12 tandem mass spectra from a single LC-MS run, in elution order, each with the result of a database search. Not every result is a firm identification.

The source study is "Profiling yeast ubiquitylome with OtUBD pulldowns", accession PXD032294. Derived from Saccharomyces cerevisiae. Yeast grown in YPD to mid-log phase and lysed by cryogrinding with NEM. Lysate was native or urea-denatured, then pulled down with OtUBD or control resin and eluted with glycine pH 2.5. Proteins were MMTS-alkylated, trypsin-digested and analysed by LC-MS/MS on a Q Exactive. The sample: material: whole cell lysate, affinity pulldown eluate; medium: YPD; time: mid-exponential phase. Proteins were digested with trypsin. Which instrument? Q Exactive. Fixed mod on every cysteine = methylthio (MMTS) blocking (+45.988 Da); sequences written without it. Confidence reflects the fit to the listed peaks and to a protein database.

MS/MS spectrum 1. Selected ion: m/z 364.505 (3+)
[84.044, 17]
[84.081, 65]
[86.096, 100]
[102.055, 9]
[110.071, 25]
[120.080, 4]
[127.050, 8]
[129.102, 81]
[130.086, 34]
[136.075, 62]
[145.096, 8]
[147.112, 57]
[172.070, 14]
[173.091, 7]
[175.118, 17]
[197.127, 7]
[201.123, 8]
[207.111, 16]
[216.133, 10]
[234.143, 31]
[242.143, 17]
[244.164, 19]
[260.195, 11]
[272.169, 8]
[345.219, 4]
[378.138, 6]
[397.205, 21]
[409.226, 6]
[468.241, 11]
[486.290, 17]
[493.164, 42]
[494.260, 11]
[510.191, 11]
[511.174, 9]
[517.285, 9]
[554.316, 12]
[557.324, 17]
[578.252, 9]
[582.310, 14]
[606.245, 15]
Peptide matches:
* EEHDIAYSK (high, 98%)
Share of listed intensity explained: 70%
Bonds covered: 5 of 8
Explained peaks:
- 86.10: imm(L/I)
- 129.10: y1-H2O
- 84.08: imm(K-NH3)
- 136.08: imm(Y)
- 147.11: y1
- 493.16: b4-H2O
- 130.09: y1-NH3
- 234.14: y2
- 110.07: imm(H)
- 397.21: y3
- 84.04: imm(E-H2O)
- 606.25: b5-H2O
- 468.24: y4
- 216.13: y2-H2O
- 102.06: a1
- 511.17: b4
- 378.14: b3-H2O

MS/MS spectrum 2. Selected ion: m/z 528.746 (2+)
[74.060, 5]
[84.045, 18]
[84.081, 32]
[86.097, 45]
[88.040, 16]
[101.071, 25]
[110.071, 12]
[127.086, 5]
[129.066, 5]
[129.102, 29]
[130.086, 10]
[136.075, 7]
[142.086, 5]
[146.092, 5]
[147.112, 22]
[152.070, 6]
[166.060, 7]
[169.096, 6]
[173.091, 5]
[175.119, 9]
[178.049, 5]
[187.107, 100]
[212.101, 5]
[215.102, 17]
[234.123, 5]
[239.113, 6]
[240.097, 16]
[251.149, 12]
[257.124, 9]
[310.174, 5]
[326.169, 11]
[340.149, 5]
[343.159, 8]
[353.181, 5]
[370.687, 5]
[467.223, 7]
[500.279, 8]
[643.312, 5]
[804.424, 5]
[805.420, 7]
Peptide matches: no peptide assigned

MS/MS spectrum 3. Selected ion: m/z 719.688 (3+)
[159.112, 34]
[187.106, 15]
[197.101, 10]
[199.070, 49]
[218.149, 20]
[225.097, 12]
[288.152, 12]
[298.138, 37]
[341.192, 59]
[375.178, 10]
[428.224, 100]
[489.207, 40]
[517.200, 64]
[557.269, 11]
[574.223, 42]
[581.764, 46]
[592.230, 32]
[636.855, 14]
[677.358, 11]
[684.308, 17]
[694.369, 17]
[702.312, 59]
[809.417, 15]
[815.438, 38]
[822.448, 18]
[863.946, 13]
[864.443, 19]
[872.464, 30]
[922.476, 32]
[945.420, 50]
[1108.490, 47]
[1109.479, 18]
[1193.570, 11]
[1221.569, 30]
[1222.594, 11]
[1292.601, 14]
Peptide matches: no peptide assigned

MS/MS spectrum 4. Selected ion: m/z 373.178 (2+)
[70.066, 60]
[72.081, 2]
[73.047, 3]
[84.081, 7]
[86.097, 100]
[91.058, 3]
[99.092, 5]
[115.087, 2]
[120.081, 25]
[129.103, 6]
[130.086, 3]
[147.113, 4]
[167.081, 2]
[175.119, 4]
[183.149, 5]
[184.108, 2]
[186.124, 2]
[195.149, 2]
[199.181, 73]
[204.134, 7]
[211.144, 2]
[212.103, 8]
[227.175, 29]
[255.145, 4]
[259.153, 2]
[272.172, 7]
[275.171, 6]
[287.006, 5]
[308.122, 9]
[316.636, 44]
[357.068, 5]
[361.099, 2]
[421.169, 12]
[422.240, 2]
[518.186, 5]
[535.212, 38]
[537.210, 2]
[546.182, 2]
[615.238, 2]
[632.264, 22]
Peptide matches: unidentified

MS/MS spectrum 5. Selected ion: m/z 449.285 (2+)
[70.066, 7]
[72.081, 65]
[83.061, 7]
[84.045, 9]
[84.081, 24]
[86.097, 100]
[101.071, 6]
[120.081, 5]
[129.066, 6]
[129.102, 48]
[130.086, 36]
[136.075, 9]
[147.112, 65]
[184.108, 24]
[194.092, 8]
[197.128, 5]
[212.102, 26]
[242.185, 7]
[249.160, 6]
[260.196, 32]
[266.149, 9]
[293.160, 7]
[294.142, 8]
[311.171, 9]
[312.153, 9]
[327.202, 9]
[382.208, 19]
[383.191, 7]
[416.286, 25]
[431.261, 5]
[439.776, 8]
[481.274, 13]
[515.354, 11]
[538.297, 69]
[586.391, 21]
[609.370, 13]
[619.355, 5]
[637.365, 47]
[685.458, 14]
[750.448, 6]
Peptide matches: unknown

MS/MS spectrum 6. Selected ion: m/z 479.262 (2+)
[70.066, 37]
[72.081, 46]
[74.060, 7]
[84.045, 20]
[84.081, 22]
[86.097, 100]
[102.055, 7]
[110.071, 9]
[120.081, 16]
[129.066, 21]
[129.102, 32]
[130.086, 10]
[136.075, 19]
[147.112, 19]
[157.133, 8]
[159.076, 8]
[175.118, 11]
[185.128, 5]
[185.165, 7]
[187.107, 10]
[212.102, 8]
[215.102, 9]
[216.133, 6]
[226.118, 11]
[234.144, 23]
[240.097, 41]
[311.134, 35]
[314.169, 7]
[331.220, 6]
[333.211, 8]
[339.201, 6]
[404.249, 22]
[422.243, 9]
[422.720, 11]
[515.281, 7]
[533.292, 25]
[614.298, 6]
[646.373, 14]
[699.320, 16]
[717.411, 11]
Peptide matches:
* IPQINMNK (low, 40%)
Explained peaks:
- 86.10: imm(L/I)
- 70.07: imm(P)
- 129.10: y1-H2O
- 84.08: imm(K-NH3)
- 84.05: imm(Q-NH3)
- 147.11: y1
- 422.72: y7^2
- 130.09: y1-NH3
- 339.20: b3

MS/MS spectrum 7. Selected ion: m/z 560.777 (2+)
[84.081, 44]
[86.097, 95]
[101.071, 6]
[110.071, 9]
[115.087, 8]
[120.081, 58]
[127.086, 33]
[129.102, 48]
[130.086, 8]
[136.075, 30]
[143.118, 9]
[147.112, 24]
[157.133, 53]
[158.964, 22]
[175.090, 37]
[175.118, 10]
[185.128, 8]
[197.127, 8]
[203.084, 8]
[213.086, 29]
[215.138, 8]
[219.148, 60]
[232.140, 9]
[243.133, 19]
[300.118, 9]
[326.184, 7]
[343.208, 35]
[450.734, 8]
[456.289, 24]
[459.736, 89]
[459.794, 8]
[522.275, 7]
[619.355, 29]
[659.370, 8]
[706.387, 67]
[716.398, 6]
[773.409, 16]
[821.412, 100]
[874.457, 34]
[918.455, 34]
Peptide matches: not identified

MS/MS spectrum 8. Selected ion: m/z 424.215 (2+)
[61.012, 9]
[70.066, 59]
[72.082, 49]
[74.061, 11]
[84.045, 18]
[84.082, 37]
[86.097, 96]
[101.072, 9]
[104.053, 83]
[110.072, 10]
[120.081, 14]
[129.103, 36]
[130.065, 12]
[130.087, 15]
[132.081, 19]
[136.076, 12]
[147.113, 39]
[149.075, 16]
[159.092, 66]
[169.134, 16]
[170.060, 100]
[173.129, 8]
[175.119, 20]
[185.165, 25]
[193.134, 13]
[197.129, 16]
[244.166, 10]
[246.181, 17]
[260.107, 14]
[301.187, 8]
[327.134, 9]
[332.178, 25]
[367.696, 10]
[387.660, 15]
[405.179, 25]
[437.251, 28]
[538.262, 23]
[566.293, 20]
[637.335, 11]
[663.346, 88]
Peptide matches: none found

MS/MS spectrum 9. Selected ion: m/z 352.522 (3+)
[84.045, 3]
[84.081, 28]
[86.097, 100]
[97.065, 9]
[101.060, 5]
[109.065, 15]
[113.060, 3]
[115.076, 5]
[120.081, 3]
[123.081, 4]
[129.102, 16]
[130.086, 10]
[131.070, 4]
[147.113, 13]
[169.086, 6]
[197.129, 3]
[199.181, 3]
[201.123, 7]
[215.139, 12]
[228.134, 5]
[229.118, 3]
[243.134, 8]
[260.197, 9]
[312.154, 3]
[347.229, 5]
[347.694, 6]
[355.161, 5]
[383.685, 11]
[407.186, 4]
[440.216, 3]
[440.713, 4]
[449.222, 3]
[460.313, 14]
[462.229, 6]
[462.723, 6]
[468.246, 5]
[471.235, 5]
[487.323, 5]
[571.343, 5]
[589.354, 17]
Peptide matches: no reliable match

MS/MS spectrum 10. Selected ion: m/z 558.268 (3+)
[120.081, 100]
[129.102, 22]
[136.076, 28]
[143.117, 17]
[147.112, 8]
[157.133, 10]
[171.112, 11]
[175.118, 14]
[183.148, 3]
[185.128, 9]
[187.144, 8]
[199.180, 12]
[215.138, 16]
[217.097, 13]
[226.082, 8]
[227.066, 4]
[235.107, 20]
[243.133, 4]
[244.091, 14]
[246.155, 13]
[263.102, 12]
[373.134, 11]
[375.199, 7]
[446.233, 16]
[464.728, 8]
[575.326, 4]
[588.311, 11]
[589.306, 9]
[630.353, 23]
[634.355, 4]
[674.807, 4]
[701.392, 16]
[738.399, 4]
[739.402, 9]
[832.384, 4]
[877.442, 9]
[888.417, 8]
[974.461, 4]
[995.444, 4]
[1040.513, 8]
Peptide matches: no reliable match
A peptide near this m/z would explain some peaks: AVGFIEDNQAAIAEAR [z=3] - b2 171.11, y1 175.12, y2 246.16, y3 375.20, y4 446.23, y6 630.35, y7 701.39, b9 974.46

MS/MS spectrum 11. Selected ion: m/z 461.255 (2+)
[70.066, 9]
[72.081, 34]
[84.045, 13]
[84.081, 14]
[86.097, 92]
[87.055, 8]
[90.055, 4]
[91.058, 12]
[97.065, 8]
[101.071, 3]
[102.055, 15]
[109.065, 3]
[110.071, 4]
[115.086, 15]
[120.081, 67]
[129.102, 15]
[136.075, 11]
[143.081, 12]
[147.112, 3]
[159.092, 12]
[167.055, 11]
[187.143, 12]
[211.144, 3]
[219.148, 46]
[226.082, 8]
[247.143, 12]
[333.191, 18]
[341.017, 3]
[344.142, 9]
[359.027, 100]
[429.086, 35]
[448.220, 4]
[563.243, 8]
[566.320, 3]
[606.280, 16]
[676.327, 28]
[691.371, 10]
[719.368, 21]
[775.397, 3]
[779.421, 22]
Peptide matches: no reliable match

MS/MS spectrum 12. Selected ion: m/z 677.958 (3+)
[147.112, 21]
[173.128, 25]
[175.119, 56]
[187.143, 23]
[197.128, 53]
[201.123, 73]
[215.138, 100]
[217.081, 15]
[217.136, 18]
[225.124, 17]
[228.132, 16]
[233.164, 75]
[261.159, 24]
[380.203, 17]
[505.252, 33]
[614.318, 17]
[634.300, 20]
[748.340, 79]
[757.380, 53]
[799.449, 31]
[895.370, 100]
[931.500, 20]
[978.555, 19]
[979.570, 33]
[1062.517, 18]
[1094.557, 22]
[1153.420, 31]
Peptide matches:
* ELSEECRDYINEMQAR (fairly high, 90%)
Share of listed intensity explained: 54%
Bonds covered: 5 of 15
Explained peaks:
- 215.14: a2
- 895.37: y14^2
- 748.34: y6
- 201.12: LS internal
- 175.12: y1
- 505.25: y4
- 1153.42: b9-H2O
- 173.13: LS-CO internal
- 634.30: y5
- 225.12: b2-H2O
- 217.08: SE internal